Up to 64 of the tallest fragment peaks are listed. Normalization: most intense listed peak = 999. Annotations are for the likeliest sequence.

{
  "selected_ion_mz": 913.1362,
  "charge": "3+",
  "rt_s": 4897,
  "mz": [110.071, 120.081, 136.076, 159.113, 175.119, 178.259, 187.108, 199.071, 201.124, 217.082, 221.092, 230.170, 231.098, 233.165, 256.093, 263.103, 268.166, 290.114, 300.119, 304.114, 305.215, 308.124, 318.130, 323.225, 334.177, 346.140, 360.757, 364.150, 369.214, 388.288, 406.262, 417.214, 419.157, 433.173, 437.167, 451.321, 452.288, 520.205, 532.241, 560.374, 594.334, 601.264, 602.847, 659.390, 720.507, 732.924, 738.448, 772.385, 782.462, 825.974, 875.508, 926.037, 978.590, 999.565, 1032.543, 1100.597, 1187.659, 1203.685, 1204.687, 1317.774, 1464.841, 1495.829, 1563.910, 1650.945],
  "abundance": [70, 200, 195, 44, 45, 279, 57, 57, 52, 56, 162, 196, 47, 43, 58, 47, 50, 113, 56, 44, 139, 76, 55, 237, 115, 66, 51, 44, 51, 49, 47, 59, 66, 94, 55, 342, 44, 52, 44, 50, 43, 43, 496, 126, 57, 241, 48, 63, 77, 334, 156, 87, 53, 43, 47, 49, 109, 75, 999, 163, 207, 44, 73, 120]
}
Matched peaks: immonium F (120.081) | immonium Y (136.076) | internal-VS-CO (159.113) | internal-VS (187.108) | internal-SE-H2O (199.071) | internal-TV (201.124) | internal-SE (217.082) | b_2 (221.092) | internal-ET (231.098) | internal-DF (263.103) | b_3-H2O (290.114) | internal-SET-H2O (300.119) | internal-TSD (304.114) | cleaved tag (305.215) | b_3 (308.124) | internal-SET (318.130) | internal-SVF (334.177) | internal-DFT-H2O (346.140) | y_3^2 (360.757) | internal-DFT (364.150) | b_4-H2O (419.157) | b_4 (437.167) | y_1 (451.321) | b_5-H2O (520.205) | y_7-NH3^2 (594.334) | y_7^2 (602.847) | y_8^2 (659.390) | y_3 (720.507) | y_9^2 (732.924) | y_10^2 (782.462) | y_11^2 (825.974) | y_12^2 (875.508) | y_13^2 (926.037) | y_5 (978.590) | y_14^2 (999.565) | y_16^2 (1100.597) | y_7-NH3 (1187.659) | y_7 (1204.687) | y_8 (1317.774) | y_9 (1464.841) | y_10 (1563.910) | y_11 (1650.945)
First choice: YGSETSDFTVSVFIPEEELRK[TMTpro] (confident)
Modified residues: a TMTpro tag on K21; Chemical formula: C117[13C]7H190N26[15N]2O41; Bonds covered: 15 of 20; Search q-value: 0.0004; From protein: Myomesin-1 (Myom1, Q62234); Protein positions: 1634-1654; Measured neutral mass: 2736.387 Da

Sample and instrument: Taxon: Mus musculus. Sample details: material: heart. The proteins had been digested by trypsin. The spectra come from Orbitrap Fusion Lumos, and fragmentation was by HCD.